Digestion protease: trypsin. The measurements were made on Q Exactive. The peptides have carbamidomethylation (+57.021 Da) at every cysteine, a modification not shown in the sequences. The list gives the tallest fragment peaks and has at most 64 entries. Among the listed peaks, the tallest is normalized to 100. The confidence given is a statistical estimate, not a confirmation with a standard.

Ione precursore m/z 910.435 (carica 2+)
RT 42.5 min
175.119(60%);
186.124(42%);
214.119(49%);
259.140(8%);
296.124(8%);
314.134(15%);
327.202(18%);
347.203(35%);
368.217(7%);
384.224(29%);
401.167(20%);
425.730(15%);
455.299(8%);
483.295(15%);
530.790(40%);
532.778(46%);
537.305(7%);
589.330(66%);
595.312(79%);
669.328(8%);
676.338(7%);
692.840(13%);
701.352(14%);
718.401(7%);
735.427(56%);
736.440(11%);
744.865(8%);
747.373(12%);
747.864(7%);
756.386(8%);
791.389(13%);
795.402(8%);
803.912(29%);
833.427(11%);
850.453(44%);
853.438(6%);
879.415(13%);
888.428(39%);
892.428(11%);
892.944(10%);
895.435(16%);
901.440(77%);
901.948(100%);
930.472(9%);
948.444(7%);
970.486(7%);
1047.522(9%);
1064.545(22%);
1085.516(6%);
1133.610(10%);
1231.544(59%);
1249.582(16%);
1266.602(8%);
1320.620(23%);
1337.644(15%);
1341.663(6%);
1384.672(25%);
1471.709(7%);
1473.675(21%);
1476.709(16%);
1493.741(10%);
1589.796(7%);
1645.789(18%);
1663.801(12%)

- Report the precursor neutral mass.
  Multiplying (m/z − 1.00728) by 2 gives a neutral mass of 1818.855 Da.

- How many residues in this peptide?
  It has 16 residues.

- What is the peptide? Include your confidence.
  #1 (ac)-TSTSPDEIRSDIEATR (confidence 99%)

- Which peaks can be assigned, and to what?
  m/z 901.948: precursor-18^2+ isotope
m/z 595.312: y10^2+
m/z 901.440: precursor-18^2+
m/z 589.330: y5
m/z 175.119: y1
m/z 1231.544: b11
m/z 530.790: y9^2+
m/z 347.203: y3
m/z 1384.672: y12-17
m/z 1473.675: b13
m/z 401.167: b4-18
m/z 314.134: b3-18
m/z 701.352: y12^2+
m/z 791.389: y7
m/z 692.840: y12-17^2+
m/z 930.472: y8-17
m/z 259.140: y2-17
m/z 744.865: y13^2+
m/z 1471.709: y13-17

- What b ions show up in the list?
  b11 and b13.

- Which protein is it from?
  DUF3618 domain-containing protein (FRAAL0499, Q0RTC7), residues 2 to 17.

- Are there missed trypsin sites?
  Missed cleavage count: 1; located after R9.

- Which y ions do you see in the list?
  y1, y3, y5, y7, y9, y10, y12 and y13.